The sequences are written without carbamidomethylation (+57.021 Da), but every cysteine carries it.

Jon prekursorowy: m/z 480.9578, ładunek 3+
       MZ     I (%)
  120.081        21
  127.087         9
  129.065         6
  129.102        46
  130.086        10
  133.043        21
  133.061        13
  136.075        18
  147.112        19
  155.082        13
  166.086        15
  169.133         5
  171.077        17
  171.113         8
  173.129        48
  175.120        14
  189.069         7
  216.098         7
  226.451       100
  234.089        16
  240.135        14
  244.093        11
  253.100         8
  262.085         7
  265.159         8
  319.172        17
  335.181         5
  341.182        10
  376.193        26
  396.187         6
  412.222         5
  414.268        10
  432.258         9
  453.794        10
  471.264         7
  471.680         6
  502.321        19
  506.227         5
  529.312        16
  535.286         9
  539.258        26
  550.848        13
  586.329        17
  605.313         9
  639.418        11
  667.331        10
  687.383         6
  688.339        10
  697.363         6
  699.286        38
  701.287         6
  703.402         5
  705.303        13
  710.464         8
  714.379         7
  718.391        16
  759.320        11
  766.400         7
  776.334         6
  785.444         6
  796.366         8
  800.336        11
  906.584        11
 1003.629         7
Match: (-17.03)-QKTPPPVAPKPAVK
Est. probability: 0.99
Could also be: none in contention
Modifications: cyclisation to pyroglutamate on the N-terminus; Formula: C68H113N17O17; Matched intensity: 23%; Cleavages seen: 8 of 13; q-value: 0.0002
Annotated peaks: 129.102 [y(1)-H2O], 130.086 [y(1)-NH3], 147.112 [y(1)], 240.135 [b(2)], 341.182 [b(3)], 414.268 [y(4)], 453.794 [y(9)++], 502.321 [y(10)++], 535.286 [b(5)], 550.848 [y(11)++], 639.418 [y(6)], 710.464 [y(7)], 714.379 [b(7)-NH3], 906.584 [y(9)], 1003.629 [y(10)]

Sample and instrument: Derived from Homo sapiens. Experimental condition: material: decellularized placental extracellular matrix. Proteins were cut into peptides with trypsin. The instrument used was Orbitrap Exploris 480.